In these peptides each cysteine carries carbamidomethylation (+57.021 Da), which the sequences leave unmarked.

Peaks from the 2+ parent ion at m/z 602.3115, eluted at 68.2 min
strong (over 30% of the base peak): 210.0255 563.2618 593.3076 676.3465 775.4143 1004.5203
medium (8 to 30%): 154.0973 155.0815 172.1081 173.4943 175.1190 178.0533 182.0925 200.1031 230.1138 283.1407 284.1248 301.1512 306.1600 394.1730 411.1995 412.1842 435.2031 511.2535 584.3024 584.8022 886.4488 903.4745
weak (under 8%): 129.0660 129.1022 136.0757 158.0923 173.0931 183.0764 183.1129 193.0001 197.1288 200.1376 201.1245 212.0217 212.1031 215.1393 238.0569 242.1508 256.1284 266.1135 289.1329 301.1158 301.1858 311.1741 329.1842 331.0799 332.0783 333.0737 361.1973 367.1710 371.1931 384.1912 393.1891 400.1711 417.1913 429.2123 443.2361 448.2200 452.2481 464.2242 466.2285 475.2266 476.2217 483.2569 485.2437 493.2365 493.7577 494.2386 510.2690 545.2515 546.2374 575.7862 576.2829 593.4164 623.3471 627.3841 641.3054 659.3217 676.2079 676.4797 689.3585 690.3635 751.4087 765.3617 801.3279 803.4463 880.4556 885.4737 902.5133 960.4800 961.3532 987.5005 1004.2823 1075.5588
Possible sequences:
  QATQVLQEMR: confident, 99%
Molecular formula: C49H86N16O17S
Theoretical neutral mass: 1202.6078 Da
Precursor error: +0.6 ppm
Intensity explained: 70%
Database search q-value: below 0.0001
Source protein: Pleckstrin homology domain-containing family O member 2 (Plekho2, Q8K124)
Observed mass: 1202.608 Da
Residues whose order the peaks leave open: none
Peak assignments: 155.0815 AT-H2O internal | 158.0923 y1-NH3 | 172.1081 a2 | 173.0931 AT internal | 175.1190 y1 | 182.0925 b2-H2O | 183.0764 b2-NH3 | 200.1031 b2 | 212.1031 TQ-H2O internal | 230.1138 TQ internal | 242.1508 LQ internal | 283.1407 b3-H2O | 284.1248 b3-NH3 | 289.1329 y2-NH3 | 301.1512 b3 | 306.1600 y2 | 311.1741 TQV-H2O internal | 329.1842 TQV internal | 371.1931 LQE internal | 411.1995 b4-H2O | 412.1842 b4-NH3 | 417.1913 y3-H2O | 429.2123 b4 | 435.2031 y3 | 443.2361 y7-H2O^2 | 493.7577 y8-H2O^2 | 510.2690 b5-H2O | 511.2535 b5-NH3 | 545.2515 y4-H2O | 546.2374 y4-NH3 | 563.2618 y4 | 593.3076 precursor-H2O^2 | 623.3471 b6-H2O | 659.3217 y5-NH3 | 676.3465 y5 | 751.4087 b7-H2O | 775.4143 y6 | 880.4556 b8-H2O | 886.4488 y7-NH3 | 903.4745 y7 | 987.5005 y8-NH3 | 1004.5203 y8 | 1075.5588 y9

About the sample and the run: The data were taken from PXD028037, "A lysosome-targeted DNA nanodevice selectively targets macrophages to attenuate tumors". Sampled organism(s): Mus musculus. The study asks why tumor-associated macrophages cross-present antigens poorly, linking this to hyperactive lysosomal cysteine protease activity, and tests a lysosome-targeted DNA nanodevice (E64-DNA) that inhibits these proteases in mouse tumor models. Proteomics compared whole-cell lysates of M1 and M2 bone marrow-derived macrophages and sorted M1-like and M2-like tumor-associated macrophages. Proteins were cut into peptides with trypsin. The peptide ions were fragmented by HCD; the mass spectrometer was Orbitrap Fusion Lumos.